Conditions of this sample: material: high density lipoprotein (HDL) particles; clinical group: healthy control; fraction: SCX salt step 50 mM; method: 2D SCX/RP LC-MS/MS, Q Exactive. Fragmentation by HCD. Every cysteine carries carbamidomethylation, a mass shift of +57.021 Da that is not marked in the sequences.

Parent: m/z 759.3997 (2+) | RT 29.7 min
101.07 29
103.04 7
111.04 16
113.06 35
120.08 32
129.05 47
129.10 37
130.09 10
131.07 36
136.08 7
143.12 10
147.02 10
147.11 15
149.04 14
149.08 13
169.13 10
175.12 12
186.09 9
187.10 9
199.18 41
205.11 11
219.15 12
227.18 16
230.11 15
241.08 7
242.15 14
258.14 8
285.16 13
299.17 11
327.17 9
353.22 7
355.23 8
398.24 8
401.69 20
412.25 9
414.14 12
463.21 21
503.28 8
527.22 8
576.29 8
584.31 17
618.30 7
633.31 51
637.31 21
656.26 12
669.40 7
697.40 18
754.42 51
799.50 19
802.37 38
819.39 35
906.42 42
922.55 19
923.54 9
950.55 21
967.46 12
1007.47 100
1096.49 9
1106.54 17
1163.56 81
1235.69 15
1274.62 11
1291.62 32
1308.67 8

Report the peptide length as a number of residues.
14 residues.

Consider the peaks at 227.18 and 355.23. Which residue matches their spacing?
The separation is 128.05, consistent with glutamine (Q) at residue mass 128.06.

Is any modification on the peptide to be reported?
Nope.

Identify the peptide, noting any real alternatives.
ILQGVTSWGLGCAR (0.99)

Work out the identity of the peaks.
y1 = 175.12, y4 = 463.21, y5 = 576.29, y6 = 633.31, y7 = 819.39, y8 = 906.42, y9 = 1007.47, y10 = 1106.54, y11 = 1163.56, y12 = 1291.62, b2 = 227.18, b3 = 355.23, b4 = 412.25, y7-NH3 = 802.37, y7-NH3++ = 401.69, y12-H2O++ = 637.31, a2 = 199.18, int. QG = 186.09, int. LQ = 242.15, int. GVT = 258.14, int. QGV = 285.16, int. LQG = 299.17, int. LQGV = 398.24, Q immonium = 101.07

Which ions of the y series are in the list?
y1, y4, y5, y6, y7, y8, y9, y10, y11 and y12.

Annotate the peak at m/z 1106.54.
You are looking at y10 at m/z 1106.54, which corresponds to the last 10 residues (VTSWGLGCAR), charge 1+.